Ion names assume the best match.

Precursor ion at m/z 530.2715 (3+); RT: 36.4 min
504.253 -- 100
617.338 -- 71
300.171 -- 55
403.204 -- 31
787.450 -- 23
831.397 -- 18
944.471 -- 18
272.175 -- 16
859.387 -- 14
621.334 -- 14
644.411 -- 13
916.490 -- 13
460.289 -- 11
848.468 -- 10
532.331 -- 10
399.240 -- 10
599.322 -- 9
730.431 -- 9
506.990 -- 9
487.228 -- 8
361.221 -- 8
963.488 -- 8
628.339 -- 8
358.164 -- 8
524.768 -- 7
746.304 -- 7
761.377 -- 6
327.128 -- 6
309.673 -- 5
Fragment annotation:
m/z 300.171: y5-H2O^2
m/z 358.164: internal LDE
m/z 403.204: y3
m/z 487.228: y4-NH3
m/z 504.253: y4
m/z 599.322: y5-H2O
m/z 617.338: y5
m/z 730.431: y6
m/z 787.450: y7
m/z 831.397: a8
m/z 859.387: b8
m/z 916.490: y8
Leading candidate: ALLDEMEGLLTNNR
Probability correct: 90%
Not ruled out: none in contention
Mods: none
Molecular formula: C66H113N19O24S
Calculated mass: 1587.7927 Da
Precursor mass error: +0.0 ppm
Explained intensity: 68%
Protein's organism: Myxococcus xanthus
Residues the ladder does not order: A1-M6, N12-R14

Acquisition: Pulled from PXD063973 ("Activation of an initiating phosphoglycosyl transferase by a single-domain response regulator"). Organism(s): Myxococcus xanthus DK 1622. Recorded for this sample: strain: DK1622 background; material: cells. Enzyme: trypsin. Instrument = Orbitrap Exploris 480; fragmentation = HCD.